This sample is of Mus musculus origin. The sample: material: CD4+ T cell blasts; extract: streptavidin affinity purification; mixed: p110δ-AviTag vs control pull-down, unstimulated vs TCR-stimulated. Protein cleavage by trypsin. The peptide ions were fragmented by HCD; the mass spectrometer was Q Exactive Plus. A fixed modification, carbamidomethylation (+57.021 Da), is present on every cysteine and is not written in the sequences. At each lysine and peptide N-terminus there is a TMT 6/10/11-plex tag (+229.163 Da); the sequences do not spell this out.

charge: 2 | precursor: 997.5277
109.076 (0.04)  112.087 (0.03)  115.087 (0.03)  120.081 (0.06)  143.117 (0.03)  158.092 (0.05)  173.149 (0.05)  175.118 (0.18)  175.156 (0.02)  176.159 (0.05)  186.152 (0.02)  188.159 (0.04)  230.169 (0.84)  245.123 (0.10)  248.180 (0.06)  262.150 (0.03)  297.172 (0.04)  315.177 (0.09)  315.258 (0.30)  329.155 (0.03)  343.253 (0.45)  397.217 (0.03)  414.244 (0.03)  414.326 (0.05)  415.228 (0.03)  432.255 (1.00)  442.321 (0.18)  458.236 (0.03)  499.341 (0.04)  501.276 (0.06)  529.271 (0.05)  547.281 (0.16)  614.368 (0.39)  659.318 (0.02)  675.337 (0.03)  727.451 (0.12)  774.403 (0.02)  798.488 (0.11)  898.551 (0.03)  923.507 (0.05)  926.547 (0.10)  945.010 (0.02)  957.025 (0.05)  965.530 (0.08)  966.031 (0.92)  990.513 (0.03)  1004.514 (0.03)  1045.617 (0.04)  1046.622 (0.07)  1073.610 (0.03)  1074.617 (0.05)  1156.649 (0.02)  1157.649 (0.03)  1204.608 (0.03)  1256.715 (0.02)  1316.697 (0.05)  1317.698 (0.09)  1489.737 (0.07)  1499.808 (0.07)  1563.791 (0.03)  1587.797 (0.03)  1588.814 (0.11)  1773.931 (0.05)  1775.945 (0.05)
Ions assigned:
432.255: y4
230.169: cleaved tag
343.253: b1
614.368: b4
315.258: a1
175.118: y1
442.321: b2
547.281: y5
727.451: b5
798.488: b6
926.547: b7
245.123: y2-NH3
965.530: p-CH4SO 2+
120.081: imm. F
529.271: y5-H2O
414.326: a2
1316.697: y12-CH4SO
158.092: y1-NH3
499.341: b3
1045.617: a8
262.150: y2
415.228: y4-NH3
1587.797: y15-CH4SO
898.551: a7
1004.514: y9-CH4SO
414.244: y4-H2O
1073.610: b8
112.087: imm. R-NH3
675.337: y6
774.403: y7
1156.649: b9-CH4SO
Rank 1: IVGDLAQFM[+15.9949]VQN[+0.9840]GLSR (almost certain)
Monoisotopic mass: 1993.0506 Da | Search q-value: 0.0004 | Precursor neutral mass: 1993.041 Da